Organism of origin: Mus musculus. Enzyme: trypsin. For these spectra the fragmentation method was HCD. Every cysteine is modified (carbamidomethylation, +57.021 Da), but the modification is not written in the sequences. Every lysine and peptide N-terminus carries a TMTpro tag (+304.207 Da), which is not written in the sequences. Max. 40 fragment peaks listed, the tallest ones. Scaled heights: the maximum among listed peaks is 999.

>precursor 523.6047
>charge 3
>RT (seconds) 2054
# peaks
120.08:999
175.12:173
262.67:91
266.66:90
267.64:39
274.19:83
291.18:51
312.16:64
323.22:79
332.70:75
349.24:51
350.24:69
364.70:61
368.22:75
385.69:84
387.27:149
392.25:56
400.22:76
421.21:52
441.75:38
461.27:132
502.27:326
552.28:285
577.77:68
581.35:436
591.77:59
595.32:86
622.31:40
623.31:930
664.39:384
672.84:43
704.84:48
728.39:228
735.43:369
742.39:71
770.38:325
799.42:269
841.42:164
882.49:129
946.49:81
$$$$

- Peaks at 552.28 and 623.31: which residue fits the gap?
  Observed 71.03, residue mass 71.04, matched to alanine (A).

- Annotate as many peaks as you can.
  [(175.12, "y1 +R"), (274.19, "y2 +V"), (387.27, "y3 +L"), (262.67, "y4++ +H"), (581.35, "y5 +G"), (291.18, "y5++"), (728.39, "y6 +M(+15.99)"), (364.70, "y6++"), (799.42, "y7 +A"), (400.22, "y7++"), (946.49, "y8 +F"), (392.25, "b1 +S"), (552.28, "b2 +C"), (623.31, "b3 +A"), (770.38, "b4 +F"), (841.42, "b5 +A"), (591.77, "b8++ +M(+15.99)GH"), (664.39, "y6-CH4SO"), (332.70, "y6-CH4SO++"), (735.43, "y7-CH4SO"), (368.22, "y7-CH4SO++"), (882.49, "y8-CH4SO"), (595.32, "a3"), (742.39, "a4"), (502.27, "parent-CH4SO+++"), (120.08, "imm F")]

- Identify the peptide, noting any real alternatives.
  SCAFAM(+15.99)GHLVR
Reliability: 99%
Also possible: none in contention

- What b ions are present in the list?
  b1, b2, b3, b4, b5 and b8.

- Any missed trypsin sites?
  The peptide contains none.